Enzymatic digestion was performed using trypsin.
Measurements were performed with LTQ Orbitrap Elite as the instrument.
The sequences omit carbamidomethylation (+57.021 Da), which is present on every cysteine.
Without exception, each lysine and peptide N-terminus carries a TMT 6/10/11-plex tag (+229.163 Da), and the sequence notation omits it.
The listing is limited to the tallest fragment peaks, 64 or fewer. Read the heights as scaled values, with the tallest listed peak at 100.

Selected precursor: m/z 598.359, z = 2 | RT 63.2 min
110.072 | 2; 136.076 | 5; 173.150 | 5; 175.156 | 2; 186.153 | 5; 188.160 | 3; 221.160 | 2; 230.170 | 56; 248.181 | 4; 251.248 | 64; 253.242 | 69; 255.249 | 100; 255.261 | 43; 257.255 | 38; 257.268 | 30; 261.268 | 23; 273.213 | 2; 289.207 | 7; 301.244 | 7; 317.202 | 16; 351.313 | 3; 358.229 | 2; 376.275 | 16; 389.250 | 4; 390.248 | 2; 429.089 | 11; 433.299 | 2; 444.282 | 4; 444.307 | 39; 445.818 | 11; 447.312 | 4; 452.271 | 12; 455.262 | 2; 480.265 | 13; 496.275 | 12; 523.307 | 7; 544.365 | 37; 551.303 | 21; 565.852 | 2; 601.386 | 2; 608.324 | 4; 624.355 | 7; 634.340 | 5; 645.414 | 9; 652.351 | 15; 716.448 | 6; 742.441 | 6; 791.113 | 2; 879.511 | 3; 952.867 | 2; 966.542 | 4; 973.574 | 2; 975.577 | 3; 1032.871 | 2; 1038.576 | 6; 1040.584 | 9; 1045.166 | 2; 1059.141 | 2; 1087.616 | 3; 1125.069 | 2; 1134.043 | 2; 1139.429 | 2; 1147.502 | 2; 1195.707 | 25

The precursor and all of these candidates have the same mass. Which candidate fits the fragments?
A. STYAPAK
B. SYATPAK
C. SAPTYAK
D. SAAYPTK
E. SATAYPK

B
b and y ions that find a matching peak: 6 for A, 10 for B, 4 for C, 3 for D and 3 for E.

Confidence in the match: 0.99
Peak identities: 136.076 imm(Y); 230.170 whole tag; 289.207 a1+; 317.202 b1+; 376.275 y1+; 447.312 y2+; 452.271 a2+; 480.265 b2+; 523.307 a3+; 544.365 y3+; 551.303 b3+; 624.355 a4+; 634.340 b4-H2O+; 645.414 y4+; 652.351 b4+; 716.448 y5+; 879.511 y6+; 1195.707 precursor+